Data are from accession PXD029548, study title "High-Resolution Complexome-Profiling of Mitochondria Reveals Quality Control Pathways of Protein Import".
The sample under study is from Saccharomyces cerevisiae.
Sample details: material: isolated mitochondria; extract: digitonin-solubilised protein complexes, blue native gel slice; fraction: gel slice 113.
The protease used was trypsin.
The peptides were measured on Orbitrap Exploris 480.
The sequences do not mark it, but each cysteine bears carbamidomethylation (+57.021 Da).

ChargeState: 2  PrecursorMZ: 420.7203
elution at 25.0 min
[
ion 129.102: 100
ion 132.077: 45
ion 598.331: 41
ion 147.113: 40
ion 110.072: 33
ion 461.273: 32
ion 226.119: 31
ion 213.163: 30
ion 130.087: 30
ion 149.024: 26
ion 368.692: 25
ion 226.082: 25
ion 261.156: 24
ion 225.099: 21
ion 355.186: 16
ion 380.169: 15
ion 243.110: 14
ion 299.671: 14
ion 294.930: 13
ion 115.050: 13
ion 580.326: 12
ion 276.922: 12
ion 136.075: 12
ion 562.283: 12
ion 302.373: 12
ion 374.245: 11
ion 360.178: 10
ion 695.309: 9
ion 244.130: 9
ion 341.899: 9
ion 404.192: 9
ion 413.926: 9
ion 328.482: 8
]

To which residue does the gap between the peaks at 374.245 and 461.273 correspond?
The gap comes to 87.028. The residue that fits is serine (S), residue mass 87.032.

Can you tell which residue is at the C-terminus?
Lysine, written K.

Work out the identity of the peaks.
147.11 -> y1, 261.16 -> y2, 374.25 -> y3, 461.27 -> y4, 598.33 -> y5, 299.67 -> y5 2+, 243.11 -> b2, 380.17 -> b3, 129.10 -> y1-H2O, 130.09 -> y1-NH3, 244.13 -> y2-NH3, 580.33 -> y5-H2O, 355.19 -> y6-NH3 2+, 225.10 -> b2-H2O, 226.08 -> b2-NH3, 562.28 -> b5-H2O, 110.07 -> H immonium

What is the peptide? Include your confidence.
1. NQHSLNK: confident

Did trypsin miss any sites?
There are none.

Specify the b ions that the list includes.
b2 and b3.

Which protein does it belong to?
Small ribosomal subunit protein uS3m (VAR1, P02381), residues 142 to 148.